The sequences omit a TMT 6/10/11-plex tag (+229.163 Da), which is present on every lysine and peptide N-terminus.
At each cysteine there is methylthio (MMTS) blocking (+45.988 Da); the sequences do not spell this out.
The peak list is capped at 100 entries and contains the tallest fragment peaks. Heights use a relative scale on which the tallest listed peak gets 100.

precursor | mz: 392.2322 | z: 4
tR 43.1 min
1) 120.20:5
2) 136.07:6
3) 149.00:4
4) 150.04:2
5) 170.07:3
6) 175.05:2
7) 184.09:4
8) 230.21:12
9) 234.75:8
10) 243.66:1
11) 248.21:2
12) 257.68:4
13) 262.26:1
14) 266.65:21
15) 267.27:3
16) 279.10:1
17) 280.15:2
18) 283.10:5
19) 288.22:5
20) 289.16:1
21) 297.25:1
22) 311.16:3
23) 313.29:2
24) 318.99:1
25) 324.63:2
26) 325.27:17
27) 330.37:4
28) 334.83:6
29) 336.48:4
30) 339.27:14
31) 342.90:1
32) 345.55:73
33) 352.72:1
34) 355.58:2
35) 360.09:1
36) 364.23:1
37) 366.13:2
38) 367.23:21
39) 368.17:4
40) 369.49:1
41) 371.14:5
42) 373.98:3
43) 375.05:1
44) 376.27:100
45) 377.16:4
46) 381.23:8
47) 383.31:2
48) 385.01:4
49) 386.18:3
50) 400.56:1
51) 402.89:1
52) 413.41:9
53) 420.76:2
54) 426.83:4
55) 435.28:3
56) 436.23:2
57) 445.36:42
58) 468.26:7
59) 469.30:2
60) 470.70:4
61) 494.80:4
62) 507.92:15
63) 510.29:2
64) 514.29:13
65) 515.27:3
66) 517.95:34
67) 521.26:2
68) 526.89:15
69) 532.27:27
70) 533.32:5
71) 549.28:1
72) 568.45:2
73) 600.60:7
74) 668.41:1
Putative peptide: HFYKPM[+15.9949]LR
Confidence: 99%
Other contenders: none
Modifications: oxidation on M6
Molecular formula: C68[13C]8H118N16[15N]2O15S
Matched intensity: 49%
Order not shown by the fragments: none
Peak labels: 175.05 (y1), 288.22 (y2), 435.28 (y3), 532.27 (y4), 266.65 (y4^2+), 445.36 (y5^2+), 526.89 (y6^2+), 367.23 (b1), 514.29 (b2), 517.95 (b4^2+), 345.55 (b4^3+), 339.27 (a1 or b3^2+), 120.20 (imm(F)), 136.07 (imm(Y)), 368.17 (b1 13C), 515.27 (b2 13C), 533.32 (y4 13C)

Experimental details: Species sampled: Homo sapiens. Decellularised scaffolds were homogenised, lysed in SDS/TEAB, reduced, alkylated (MMTS) and trypsin-digested by FASP, then TMT-labelled and analysed by LC-MS/MS on an Orbitrap Fusion. Sample details: material: decellularised tumour scaffold; clinical group: myxoid liposarcoma. The proteins were cleaved with trypsin. Acquired on Orbitrap Fusion with CID. The fragment scans are low resolution (about ±0.5 m/z).